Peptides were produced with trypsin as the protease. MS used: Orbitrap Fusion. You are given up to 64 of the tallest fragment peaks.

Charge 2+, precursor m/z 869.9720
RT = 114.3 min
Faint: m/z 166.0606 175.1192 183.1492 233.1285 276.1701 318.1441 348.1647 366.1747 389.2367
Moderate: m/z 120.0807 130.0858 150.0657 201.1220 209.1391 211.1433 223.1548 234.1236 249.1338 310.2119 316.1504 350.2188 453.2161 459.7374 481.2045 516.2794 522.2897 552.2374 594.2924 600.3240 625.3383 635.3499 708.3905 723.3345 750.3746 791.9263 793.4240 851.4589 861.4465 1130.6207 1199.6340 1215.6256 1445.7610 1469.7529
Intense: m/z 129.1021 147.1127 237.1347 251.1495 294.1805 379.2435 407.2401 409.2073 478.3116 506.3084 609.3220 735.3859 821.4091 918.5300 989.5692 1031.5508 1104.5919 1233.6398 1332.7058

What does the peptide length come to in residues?
The peptide has 16 residues.

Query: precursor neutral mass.
Taking the proton mass 1.00728 off the m/z and then multiplying by 2 gives 1737.929 Da.

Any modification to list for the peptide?
No, none.

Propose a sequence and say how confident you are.
GVLHVEDAPLVSIDFK [near certain]

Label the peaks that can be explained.
| m/z | ion |
|---|---|
| 147.1127 | y1 +K |
| 294.1805 | y2 +F |
| 409.2073 | y3 +D |
| 522.2897 | y4 +I |
| 609.3220 | y5 +S |
| 708.3905 | y6 +V |
| 918.5300 | y8 +PL |
| 989.5692 | y9 +A |
| 1104.5919 | y10 +D |
| 1233.6398 | y11 +E |
| 1332.7058 | y12 +V |
| 1469.7529 | y13 +H |
| 735.3859 | y13++ |
| 791.9263 | y14++ +L |
| 407.2401 | b4 |
| 506.3084 | b5 +V |
| 635.3499 | b6 +E |
| 750.3746 | b7 +D |
| 821.4091 | b8 +A |
| 459.7374 | b9++ +P |
| 1031.5508 | b10 +L |
| 516.2794 | b10++ |
| 1130.6207 | b11 +V |
| 1445.7610 | b14 +SID |
| 130.0858 | y1-NH3 |
| 276.1701 | y2-H2O |
| 1215.6256 | y11-H2O |
| 1199.6340 | b12-H2O |
| 600.3240 | b12-H2O++ |
| 129.1021 | a2 |
| 379.2435 | a4 |
| 478.3116 | a5 |
| 793.4240 | a8 |
| 183.1492 | int. PL-CO |
| 201.1220 | int. SI |
| 209.1391 | int. HV-CO |
| 211.1433 | int. PL |
| 223.1548 | int. LH-CO |
| 237.1347 | int. HV |
| 251.1495 | int. LH |
| 310.2119 | int. PLV |
| 316.1504 | int. SID |
| 348.1647 | int. HVE-H2O |
| 350.2188 | int. VLH |
| 366.1747 | int. HVE |
| 481.2045 | int. HVED |
| 120.0807 | immonium F |

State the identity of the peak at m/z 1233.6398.
m/z 1233.6398 is identified as y11, representing the last 11 residues (EDAPLVSIDFK), charge 1+.